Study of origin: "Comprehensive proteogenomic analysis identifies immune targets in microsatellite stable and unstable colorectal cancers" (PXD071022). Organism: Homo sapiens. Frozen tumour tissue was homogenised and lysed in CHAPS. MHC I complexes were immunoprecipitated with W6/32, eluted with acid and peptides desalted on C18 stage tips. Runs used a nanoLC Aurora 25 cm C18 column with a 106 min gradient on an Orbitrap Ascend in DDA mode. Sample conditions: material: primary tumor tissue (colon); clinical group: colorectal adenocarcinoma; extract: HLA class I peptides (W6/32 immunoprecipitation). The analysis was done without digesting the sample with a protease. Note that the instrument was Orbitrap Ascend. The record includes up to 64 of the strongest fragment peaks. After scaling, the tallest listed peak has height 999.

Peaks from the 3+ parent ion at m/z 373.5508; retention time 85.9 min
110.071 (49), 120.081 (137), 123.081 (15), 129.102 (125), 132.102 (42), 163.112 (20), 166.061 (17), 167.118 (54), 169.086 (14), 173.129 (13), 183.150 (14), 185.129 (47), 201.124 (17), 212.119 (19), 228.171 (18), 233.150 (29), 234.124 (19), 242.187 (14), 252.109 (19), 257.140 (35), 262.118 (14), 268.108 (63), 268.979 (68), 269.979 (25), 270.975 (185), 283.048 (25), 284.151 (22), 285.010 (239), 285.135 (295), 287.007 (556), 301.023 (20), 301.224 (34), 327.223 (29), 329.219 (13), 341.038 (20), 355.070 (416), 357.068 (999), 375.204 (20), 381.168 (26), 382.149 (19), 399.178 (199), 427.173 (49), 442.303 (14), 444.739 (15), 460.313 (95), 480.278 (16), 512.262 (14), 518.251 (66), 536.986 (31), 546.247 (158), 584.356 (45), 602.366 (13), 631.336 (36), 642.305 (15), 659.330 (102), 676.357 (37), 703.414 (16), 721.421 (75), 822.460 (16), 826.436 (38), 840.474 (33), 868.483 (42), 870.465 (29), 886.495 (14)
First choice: FHNFIKVTL, confident, 99%
Modifications: none
Calculated monoisotopic mass: 1117.6284 Da
Backbone bonds with an ion: 6 of 8
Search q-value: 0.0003
Source protein: Mitogen-activated protein kinase kinase kinase kinase 1 (MAP4K1, Q92918)
Organism: Homo sapiens
Observed mass: 1117.631 Da
Explained peaks:
imm(H): 110.071
imm(F): 120.081
y1: 132.102
y2: 233.150
a2: 257.140
b2: 285.135
int. KVT: 329.219
int. NFI: 375.204
b3-H2O: 381.168
b3-NH3: 382.149
b3: 399.178
y4-H2O: 442.303
y4: 460.313
int. HNFI: 512.262
a4: 518.251
b4: 546.247
a5: 631.336
b5-NH3: 642.305
b5: 659.330
b7-H2O: 868.483
b7: 886.495